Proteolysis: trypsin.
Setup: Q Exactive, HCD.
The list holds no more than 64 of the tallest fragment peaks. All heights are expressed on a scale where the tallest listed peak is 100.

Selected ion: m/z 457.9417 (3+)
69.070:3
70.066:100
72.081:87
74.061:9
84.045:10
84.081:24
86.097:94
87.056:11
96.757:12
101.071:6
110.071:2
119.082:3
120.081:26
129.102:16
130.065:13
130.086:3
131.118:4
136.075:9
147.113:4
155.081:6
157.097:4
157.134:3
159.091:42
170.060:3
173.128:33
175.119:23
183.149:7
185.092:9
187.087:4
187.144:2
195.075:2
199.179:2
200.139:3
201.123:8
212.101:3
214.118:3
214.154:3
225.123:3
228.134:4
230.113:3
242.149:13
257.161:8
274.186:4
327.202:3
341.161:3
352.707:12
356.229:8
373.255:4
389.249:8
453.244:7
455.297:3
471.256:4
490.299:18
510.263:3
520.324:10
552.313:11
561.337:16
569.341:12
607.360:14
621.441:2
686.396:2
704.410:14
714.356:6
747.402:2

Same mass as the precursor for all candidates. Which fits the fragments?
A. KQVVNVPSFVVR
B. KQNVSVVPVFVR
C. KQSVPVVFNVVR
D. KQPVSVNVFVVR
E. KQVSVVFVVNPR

Answer: A

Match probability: 99%
Marked peaks:
  70.066 P immonium
  72.081 V immonium
  120.081 b2-H2O(2+)
  84.081 K-NH3 immonium
  175.119 y1
  607.360 y5
  704.410 y6
  569.341 b5
  352.707 y6(2+)
  87.056 N immonium
  552.313 b5-NH3
  84.045 Q-NH3 immonium
  520.324 y4
  185.092 internal-PS
  257.161 b2
  356.229 b3
  101.071 Q immonium
  373.255 y3
  274.186 y2
  157.097 internal-PS-CO
  228.134 internal-QV
  327.202 internal-QVV
  455.297 b4
  200.139 internal-QV-CO
  214.118 internal-VN
  686.396 y6-H2O
Probably mixed in: IQTQPGWATTLR (3+), giving b2 242.149, y3 389.249, b4 471.256, y4 490.299, y5 561.337